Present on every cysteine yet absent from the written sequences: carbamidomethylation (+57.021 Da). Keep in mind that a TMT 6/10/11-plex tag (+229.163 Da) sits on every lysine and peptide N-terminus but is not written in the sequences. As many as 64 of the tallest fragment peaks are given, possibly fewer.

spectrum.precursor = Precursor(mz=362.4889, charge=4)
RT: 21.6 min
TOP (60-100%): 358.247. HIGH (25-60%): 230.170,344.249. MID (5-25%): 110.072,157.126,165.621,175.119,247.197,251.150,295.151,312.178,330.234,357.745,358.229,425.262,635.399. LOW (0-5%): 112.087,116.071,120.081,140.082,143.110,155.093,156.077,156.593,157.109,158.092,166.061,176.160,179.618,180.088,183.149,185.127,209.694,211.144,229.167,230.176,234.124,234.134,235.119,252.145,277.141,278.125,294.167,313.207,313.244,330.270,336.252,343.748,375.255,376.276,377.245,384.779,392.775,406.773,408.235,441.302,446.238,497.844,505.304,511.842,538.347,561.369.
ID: QKPPIIHR, secure
Formula: C61[13C]8H117N17[15N]2O14
Monoisotopic mass: 1445.9236 Da
Precursor mass error: +2.0 ppm
Bond coverage: 7 of 7
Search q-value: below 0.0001
Protein match: Cyclin-G-associated kinase (GAK, O14976)
Protein's organism: Homo sapiens
Matched peaks:
110.072,Imm-H
112.087,Imm-R-NH3
156.593,y2²⁺
157.109,y1-H2O
158.092,y1-NH3
175.119,y1
183.149,internal PI-CO
211.144,internal PI
230.170,tag ion
251.150,internal IH
294.167,y2-H2O
295.151,y2-NH3
312.178,y2
330.234,a1
358.229,b1
358.247,b2²⁺
406.773,b3²⁺
408.235,y3-NH3
425.262,y3
511.842,b5²⁺
538.347,y4
635.399,y5

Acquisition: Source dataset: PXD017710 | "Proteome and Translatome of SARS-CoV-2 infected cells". The biological material was derived from Homo sapiens. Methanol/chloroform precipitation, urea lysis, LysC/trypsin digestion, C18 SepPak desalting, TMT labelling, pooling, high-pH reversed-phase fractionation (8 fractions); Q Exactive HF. Sample conditions: run type: fraction series; material: cells; fraction: 7. The proteins underwent trypsin digestion. Instrument: Q Exactive HF (fragmentation by HCD).